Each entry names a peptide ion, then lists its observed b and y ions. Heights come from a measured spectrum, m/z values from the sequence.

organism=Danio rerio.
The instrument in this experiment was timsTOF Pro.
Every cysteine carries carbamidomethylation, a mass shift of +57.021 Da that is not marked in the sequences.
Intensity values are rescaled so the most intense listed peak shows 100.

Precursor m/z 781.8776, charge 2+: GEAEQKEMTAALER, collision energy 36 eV
387.151 25 b4
488.283 71 y4
559.320 100 y5
660.367 48 y6
791.408 40 y7
920.451 54 y8
1048.546 9 y9

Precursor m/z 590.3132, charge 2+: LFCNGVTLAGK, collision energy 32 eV
261.160 35 b2
275.171 30 y3
388.255 25 y4
421.190 11 b3
489.303 54 y5
588.372 29 y6
592.255 23 b5
645.393 48 y7
759.436 100 y8
792.371 9 b7
905.455 14 b8
919.467 96 y9
976.492 9 b9
1066.535 23 y10

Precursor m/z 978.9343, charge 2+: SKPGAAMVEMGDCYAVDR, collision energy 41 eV
216.134 37 b2
290.146 36 y2
370.208 65 b4
389.214 63 y3
441.246 31 b5
460.251 62 y4
512.283 100 b6
623.315 49 y5
643.323 37 b7
742.392 60 b8
783.345 49 y6
871.434 26 b9
898.372 12 y7
955.394 46 y8
1002.475 44 b10
1086.434 56 y9
1174.523 51 b12
1215.477 15 y10
1445.586 51 y12
1516.623 27 y13

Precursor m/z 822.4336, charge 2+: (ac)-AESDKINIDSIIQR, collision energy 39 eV
243.098 92 b2
330.130 71 b3
416.262 49 y3
445.157 96 b4
529.346 20 y4
573.251 22 b5
616.378 86 y5
686.336 47 b6
731.405 53 y6
800.378 100 b7
844.489 22 y7
958.532 71 y8
1071.616 92 y9
1314.738 20 y11
1341.690 45 b12

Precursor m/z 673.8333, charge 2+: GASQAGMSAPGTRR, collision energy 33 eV
415.194 41 b5
472.215 41 b6
489.289 59 y4
586.342 63 y5
603.255 100 b7
657.379 24 y6
690.288 50 b8
744.411 85 y7
932.473 22 y9
1131.569 41 y11

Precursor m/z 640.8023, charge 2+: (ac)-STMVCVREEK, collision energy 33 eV
231.098 23 b2
276.155 29 y2
362.138 65 b3
405.198 7 y3
461.206 21 b4
561.299 33 y4
660.367 55 y5
720.305 16 b6
820.398 100 y6
876.407 6 b7
919.467 60 y7
1005.449 26 b8
1050.507 24 y8
1134.492 30 b9
1151.555 18 y9

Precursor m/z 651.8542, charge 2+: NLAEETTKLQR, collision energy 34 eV
228.134 79 b2
299.171 91 b3
303.178 59 y2
416.262 77 y3
428.214 26 b4
544.357 35 y4
557.257 10 b5
645.404 100 y5
746.452 70 y6
875.495 59 y7
1000.531 76 b9
1004.537 47 y8
1075.574 46 y9

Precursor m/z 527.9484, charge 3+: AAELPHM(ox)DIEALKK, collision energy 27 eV
275.208 100 y2
388.292 60 y3
441.195 31 b8^2
459.329 59 y4
550.792 66 y9^2
562.258 36 b10^2
588.372 24 y5
599.318 47 y10^2
655.860 29 y11^2
701.456 8 y6
718.366 27 b13^2
720.382 57 y12^2
755.900 32 y13^2
816.483 27 y7
881.382 39 b8
963.518 19 y8
1197.630 27 y10